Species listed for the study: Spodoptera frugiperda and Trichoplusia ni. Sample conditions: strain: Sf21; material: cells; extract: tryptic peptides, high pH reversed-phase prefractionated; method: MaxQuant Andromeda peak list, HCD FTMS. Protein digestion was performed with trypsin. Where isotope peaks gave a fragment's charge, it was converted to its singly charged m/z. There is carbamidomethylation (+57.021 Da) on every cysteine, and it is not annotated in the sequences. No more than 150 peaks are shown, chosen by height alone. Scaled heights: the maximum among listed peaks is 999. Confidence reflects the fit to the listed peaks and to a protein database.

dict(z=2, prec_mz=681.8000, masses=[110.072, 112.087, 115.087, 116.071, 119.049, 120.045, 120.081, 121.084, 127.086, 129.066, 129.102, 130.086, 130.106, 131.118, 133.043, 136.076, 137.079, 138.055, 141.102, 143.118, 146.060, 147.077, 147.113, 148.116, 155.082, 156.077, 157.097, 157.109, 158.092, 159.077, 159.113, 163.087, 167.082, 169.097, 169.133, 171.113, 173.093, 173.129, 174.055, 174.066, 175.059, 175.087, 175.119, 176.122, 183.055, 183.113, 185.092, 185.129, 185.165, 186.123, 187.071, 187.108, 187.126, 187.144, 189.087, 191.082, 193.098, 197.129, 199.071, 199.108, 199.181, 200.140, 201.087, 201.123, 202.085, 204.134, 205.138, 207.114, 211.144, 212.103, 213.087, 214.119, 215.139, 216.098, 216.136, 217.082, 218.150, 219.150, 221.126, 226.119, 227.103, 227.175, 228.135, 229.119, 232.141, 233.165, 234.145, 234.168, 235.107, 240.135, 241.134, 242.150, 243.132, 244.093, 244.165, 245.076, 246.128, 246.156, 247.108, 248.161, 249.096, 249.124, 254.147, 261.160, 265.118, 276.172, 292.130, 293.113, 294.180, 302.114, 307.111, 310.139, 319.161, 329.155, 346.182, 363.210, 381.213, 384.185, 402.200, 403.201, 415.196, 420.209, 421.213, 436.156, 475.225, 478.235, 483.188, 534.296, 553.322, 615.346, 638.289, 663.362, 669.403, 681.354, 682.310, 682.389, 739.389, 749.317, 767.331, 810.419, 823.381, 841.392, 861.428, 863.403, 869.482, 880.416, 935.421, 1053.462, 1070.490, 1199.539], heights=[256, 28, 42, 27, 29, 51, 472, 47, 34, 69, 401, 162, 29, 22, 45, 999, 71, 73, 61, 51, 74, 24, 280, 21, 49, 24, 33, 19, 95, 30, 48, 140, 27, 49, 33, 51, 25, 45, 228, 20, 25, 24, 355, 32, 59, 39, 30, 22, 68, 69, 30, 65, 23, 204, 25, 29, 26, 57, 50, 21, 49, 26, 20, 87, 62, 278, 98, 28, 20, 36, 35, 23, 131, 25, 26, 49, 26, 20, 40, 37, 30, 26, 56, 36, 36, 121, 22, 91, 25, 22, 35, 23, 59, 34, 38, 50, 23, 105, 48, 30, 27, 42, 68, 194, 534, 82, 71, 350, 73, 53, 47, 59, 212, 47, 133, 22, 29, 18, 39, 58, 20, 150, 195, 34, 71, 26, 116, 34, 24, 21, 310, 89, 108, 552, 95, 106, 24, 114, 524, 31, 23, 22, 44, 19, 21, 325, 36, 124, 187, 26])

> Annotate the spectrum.
175.12 -> y1 | 232.14 -> y2 | 346.18 -> y3 | 475.23 -> y4 | 638.29 -> y5 | 767.33 -> y6 | 880.42 -> y7 | 1070.49 -> y8 | 1199.54 -> y9 | 293.11 -> b2 | 483.19 -> b3 | 157.11 -> y1-H2O | 158.09 -> y1-NH3 | 329.16 -> y3-NH3 | 749.32 -> y6-H2O | 1053.46 -> y8-NH3 | 265.12 -> a2 | 112.09 -> imm(R-NH3) | 136.08 -> imm(Y) | 137.08 -> imm(Y) iso1 | 176.12 -> y1 iso1

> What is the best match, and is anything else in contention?
YEW[Trp->Kynurenin]IEYENGR (90%)